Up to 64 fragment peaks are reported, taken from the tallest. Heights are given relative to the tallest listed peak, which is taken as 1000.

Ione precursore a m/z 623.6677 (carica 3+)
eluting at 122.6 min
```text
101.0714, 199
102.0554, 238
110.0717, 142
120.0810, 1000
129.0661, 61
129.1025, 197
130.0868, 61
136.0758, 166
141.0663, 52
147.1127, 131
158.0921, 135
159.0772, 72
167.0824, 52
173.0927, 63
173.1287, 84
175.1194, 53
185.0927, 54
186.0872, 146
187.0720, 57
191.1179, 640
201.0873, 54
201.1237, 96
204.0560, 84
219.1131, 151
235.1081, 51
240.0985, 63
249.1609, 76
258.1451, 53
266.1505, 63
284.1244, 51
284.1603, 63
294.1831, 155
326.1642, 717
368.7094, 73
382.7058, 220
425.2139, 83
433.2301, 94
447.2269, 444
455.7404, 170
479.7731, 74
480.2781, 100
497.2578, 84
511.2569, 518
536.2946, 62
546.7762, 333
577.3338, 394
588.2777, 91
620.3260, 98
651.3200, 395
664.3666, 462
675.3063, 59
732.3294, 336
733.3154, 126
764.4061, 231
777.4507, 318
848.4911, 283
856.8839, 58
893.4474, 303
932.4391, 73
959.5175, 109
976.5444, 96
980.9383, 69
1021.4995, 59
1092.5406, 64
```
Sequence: HRLEDIEQALSPSVFK
Estimated confidence: secure
Formula: C83H133N23O26 | Monoisotopic mass: 1867.9792 Da | Precursor error: +1.1 ppm | Order not shown by the fragments: H1-E4, S13-V14
Peak labels: F immonium at 120.0810, b5^2+ at 326.1642, b8^2+ at 511.2569, y6 at 664.3666, b7^2+ at 447.2269, b5 at 651.3200, y5 at 577.3338, b9^2+ at 546.7762, y7 at 777.4507, b7 at 893.4474, y8 at 848.4911, E immonium at 102.0554, b6 at 764.4061, b6^2+ at 382.7058, Q immonium at 101.0714, y1-18 at 129.1025, y2 at 294.1831, H immonium at 110.0717, y1 at 147.1127, y9-17 at 959.5175, y4 at 480.2781, y9 at 976.5444, int LS at 201.1237, int LS-28 at 173.1287, y9-18^2+ at 479.7731, b9 at 1092.5406, int PSV-18 at 266.1505, int PSV at 284.1603, b4 at 536.2946, y1-17 at 130.0868, b8 at 1021.4995, int SP at 185.0927, int SP-18 at 167.0824

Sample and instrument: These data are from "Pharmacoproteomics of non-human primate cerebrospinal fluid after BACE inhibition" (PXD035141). The sample was taken from Macaca mulatta. Proteins were proteolysed with trypsin. The mass spectrometer used was Q Exactive, with HCD as the fragmentation method.